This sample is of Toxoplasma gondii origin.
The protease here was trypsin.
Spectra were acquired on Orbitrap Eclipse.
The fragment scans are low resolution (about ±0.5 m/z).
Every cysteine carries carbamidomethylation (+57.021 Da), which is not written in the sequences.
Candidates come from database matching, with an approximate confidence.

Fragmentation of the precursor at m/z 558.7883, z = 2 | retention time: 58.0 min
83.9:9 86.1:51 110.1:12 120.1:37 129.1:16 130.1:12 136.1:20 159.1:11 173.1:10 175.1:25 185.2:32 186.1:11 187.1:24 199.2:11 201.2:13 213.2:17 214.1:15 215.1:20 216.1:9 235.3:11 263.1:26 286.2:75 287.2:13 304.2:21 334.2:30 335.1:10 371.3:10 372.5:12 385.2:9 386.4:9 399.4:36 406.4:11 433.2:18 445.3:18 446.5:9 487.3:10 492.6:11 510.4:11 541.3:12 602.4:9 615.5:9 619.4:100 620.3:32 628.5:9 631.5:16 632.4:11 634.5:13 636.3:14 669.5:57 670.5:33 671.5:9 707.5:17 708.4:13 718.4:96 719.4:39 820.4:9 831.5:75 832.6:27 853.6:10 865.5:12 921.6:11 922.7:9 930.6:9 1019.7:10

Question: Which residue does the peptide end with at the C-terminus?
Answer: R, that is, arginine.

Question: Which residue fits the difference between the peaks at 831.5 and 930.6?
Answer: It works out to 99.1, which fits valine (V) (residue mass 99.1).

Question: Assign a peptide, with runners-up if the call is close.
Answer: ADVLVWEER 99%

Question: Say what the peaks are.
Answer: 86.1 -> Imm-L/I | 175.1 -> y1 | 187.1 -> b2 | 286.2 -> b3 | 304.2 -> y2 | 371.3 -> a4 | 399.4 -> b4 | 433.2 -> y3 | 619.4 -> y4 | 620.3 -> y4 13C | 718.4 -> y5 | 719.4 -> y5 13C | 831.5 -> y6 | 832.6 -> y6 13C | 930.6 -> y7

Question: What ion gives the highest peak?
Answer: The peak at m/z 619.4 is y4: the last 4 residues (WEER), charge 1+.

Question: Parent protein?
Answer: Protease prsW family protein (TGME49_215010, S8EZD4), residues 867 to 875.

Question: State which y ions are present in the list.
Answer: y1, y2, y3, y4, y5, y6 and y7.

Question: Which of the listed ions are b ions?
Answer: b2, b3 and b4.